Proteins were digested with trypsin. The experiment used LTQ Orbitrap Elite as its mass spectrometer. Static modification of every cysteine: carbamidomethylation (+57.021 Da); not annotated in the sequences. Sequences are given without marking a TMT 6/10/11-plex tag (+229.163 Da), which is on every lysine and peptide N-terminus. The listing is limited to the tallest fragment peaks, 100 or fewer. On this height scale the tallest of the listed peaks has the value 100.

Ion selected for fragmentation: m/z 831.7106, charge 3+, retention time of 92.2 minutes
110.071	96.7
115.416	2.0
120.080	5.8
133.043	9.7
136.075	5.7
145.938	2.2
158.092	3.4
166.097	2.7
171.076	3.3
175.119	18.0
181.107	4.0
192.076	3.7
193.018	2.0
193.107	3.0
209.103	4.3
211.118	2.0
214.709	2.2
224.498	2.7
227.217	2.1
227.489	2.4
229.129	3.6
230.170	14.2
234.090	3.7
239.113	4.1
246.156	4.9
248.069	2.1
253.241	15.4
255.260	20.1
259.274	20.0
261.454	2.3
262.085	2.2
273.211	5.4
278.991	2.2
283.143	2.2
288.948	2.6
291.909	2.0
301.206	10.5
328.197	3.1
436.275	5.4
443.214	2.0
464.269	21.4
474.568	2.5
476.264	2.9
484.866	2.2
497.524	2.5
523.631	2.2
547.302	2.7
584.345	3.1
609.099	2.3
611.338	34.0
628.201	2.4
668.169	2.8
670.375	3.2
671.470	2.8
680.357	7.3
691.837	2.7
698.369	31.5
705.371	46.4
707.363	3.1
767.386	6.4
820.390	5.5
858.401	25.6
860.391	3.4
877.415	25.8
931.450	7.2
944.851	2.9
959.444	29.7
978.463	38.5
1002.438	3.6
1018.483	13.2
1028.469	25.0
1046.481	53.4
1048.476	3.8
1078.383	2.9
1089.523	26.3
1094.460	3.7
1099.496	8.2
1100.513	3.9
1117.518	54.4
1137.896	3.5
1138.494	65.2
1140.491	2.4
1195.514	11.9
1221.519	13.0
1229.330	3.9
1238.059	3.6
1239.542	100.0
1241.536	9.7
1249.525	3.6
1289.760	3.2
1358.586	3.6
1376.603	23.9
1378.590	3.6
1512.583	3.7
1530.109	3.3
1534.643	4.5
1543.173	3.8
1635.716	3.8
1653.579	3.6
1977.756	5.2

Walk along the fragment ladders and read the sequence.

Precursor m/z 831.7106, charge 3+, neutral mass 2492.110 Da.

Starting from water plus a proton (19.018), the y series reads from the C-terminus:
y1 175.119: +156.101 = R
y2 246.156: +71.037 = A
y4 476.264: +230.108 = a gap that could be E + T, or M + V
y5 547.302: +71.038 = A
y7 705.371: +158.069 = a gap that could be A + S, or G + T
y8 820.390: +115.019 = D
y9 877.415: +57.025 = G
y10 978.463: +101.048 = T
y11 1138.494: +160.031 = C(+57.02)
y12 1239.542: +101.048 = T
y13 1376.603: +137.061 = H
y ion 1635.716: +259.113 = a gap that could be C(+57.02) + V, or M + Q
Taking the last y ion from MH+ leaves 857.40 = a stretch that the mass alone does not identify

The b ladder begins at 1.007 (a proton) and is read from the N-terminus:
b1 301.206: +300.199 = A with the terminal +229.16
b2 464.269: +163.063 = Y
b3 611.338: +147.069 = F
b4 698.369: +87.031 = S
b5 858.401: +160.032 = C(+57.02)
b6 959.444: +101.043 = T
b7 1046.481: +87.037 = S
b8 1117.518: +71.037 = A

Together the steps give AYFSCTSAHTCTGD(158.069 Da)A(230.108 Da)AR, with each open stretch written as its mass.

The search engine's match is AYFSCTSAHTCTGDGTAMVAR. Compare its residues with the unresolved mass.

158.069 Da is GT, whose residues add up to 158.069.
230.108 Da is MV, whose residues add up to 230.109.
The peptide's calculated mass is 2492.109 Da.

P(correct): 0.99
Peak identities:
| m/z | ion |
|---|---|
| 1239.542 | y12 |
| 110.071 | immonium H |
| 1138.494 | y11 |
| 1117.518 | b8 |
| 1046.481 | b7 |
| 705.371 | y7 |
| 978.463 | y10 |
| 611.338 | b3 |
| 698.369 | b4 |
| 959.444 | b6 |
| 1089.523 | a8 |
| 877.415 | y9 |
| 858.401 | b5 |
| 1028.469 | b7-H2O |
| 1376.603 | y13 |
| 464.269 | b2 |
| 175.119 | y1 |
| 230.170 | cleaved tag |
| 1018.483 | a7 |
| 301.206 | b1 |
| 133.043 | immonium C(cam) |
| 1099.496 | b8-H2O |
| 680.357 | b4-H2O |
| 931.450 | a6 |
| 120.080 | immonium F |
| 136.075 | immonium Y |
| 820.390 | y8 |
| 273.211 | a1 |
| 436.275 | a2 |
| 246.156 | y2 |
| 209.103 | int. AH |
| 239.113 | int. HT |
| 181.107 | int. AH-CO |
| 1635.716 | y16 |
| 234.090 | int. CT-CO |
| 229.129 | y2-NH3 |
| 1358.586 | y13-H2O |
| 158.092 | y1-NH3 |
| 860.391 | y9-NH3 |
| 670.375 | a4 |
| 328.197 | y3-NH3 |
| 476.264 | y4 |
| 547.302 | y5 |
| 262.085 | int. CT |
| 248.069 | int. SC |
| 211.118 | int. HT-CO |